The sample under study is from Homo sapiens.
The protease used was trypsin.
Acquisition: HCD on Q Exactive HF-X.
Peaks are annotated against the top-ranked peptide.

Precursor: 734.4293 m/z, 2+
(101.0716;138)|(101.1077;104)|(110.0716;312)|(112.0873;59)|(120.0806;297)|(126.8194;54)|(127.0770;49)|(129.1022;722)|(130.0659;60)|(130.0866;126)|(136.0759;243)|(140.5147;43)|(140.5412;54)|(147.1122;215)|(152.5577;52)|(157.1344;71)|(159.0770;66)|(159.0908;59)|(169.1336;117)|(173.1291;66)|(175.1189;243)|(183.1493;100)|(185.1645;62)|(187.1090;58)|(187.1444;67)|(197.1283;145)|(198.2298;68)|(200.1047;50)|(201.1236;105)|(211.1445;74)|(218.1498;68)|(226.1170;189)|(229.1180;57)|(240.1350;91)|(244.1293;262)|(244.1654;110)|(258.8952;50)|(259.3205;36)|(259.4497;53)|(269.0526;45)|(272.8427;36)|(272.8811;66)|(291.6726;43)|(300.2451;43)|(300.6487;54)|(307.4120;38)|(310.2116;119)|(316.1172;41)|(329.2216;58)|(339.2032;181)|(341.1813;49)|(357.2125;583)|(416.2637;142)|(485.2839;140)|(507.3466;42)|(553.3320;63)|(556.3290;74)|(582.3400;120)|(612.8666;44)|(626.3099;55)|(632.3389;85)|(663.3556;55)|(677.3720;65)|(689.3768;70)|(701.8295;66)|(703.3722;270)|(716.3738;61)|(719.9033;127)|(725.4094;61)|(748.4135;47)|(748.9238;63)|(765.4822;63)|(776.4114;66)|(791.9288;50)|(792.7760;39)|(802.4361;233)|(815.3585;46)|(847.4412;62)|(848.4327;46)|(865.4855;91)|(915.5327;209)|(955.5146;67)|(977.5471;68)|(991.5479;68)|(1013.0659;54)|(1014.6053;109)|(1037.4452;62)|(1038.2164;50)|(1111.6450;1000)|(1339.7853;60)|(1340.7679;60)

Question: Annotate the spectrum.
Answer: 175.1189 y1, 416.2637 y4, 632.3389 y6, 703.3722 y7, 802.4361 y8, 915.5327 y9, 1014.6053 y10, 1111.6450 y11, 556.3290 y11++, 612.8666 y12++, 244.1293 b2, 357.2125 b3, 553.3320 b5, 765.4822 b7, 226.1170 b2-H2O, 339.2032 b3-H2O, 101.1077 a1, 329.2216 a3, 310.2116 int. IPV, 112.0873 immonium R-NH3

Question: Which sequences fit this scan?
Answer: KDIPVLVATDVAAR, firm

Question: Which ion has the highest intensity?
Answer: m/z 1111.6450 is y11: the last 11 residues (PVLVATDVAAR), charge 1+.

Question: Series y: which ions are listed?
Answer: y1, y4, y6, y7, y8, y9, y10, y11 and y12.